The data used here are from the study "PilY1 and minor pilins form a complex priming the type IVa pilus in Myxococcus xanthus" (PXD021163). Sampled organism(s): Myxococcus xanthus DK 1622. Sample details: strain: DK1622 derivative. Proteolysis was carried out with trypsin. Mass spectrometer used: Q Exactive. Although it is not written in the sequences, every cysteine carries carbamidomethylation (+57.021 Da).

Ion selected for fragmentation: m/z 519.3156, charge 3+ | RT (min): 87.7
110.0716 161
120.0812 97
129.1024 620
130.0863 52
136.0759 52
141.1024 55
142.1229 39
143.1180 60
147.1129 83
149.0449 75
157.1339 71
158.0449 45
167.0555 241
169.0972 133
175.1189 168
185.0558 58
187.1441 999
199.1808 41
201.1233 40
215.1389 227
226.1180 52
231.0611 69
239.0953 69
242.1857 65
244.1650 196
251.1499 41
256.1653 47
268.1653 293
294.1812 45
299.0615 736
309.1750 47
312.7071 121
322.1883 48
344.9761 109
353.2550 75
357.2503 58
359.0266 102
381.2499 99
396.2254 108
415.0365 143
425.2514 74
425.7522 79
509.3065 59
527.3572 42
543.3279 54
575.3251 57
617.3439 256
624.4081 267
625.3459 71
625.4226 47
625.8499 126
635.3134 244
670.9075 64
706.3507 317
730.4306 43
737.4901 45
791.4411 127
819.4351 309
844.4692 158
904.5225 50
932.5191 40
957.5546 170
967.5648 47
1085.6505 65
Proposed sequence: RSYIDAILPAVLPK
Probability: 0.90
Chemical formula: C73H122N18O19 | Calculated mass: 1554.9134 Da | Explained intensity: 35% | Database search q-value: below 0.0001 | Neutral mass: 1554.925 Da
Peak identities: 147.1129: y1 | 244.1650: y2 | 357.2503: y3 | 527.3572: y5 | 624.4081: y6 | 312.7071: y6++ | 737.4901: y7 | 635.3134: b5 | 706.3507: b6 | 819.4351: b7 | 932.5191: b8 | 129.1024: y1-H2O | 130.0863: y1-NH3 | 791.4411: a7 | 904.5225: a8 | 268.1653: internal PAV | 381.2499: internal LPAV | 136.0759: imm. Y